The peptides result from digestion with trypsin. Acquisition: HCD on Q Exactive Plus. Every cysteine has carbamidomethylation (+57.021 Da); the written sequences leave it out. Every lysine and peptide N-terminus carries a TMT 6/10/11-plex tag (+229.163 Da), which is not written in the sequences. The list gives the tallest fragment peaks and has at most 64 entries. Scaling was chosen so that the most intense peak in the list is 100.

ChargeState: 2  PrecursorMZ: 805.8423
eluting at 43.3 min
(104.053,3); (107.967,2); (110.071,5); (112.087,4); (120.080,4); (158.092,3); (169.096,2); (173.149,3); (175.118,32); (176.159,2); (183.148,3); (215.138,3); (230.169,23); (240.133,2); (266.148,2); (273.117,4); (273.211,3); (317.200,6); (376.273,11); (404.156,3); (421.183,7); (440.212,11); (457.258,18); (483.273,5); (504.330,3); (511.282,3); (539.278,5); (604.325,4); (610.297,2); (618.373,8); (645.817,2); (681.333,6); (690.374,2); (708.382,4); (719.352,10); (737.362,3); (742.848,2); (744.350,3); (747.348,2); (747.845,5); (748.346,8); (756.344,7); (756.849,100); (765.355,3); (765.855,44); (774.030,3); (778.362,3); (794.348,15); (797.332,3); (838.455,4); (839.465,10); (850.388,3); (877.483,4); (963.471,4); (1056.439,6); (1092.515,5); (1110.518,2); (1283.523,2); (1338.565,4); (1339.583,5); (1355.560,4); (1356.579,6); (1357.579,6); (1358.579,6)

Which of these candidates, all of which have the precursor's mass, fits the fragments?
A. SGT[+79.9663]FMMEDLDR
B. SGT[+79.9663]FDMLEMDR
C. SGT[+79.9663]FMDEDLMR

Option B: SGT[+79.9663]FDMLEMDR. Matched b and y ions: 3 for A, 5 for B and 3 for C.

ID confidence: good
Labelled peaks:
Imm-M 104.05
Imm-R-NH3 112.09
Imm-F 120.08
y1-NH3 158.09
y1 175.12
intact tag 230.17
y2-NH3 273.12
b1 317.20
y3-NH3 404.16
y3 421.18
b3-H3PO4 457.26
b4-H3PO4 604.33
b5-H3PO4 719.35
precursor-H3PO4++ 756.85
y6 794.35
b6-H3PO4 850.39
b7-H3PO4 963.47
y8 1056.44
b8-H3PO4 1092.52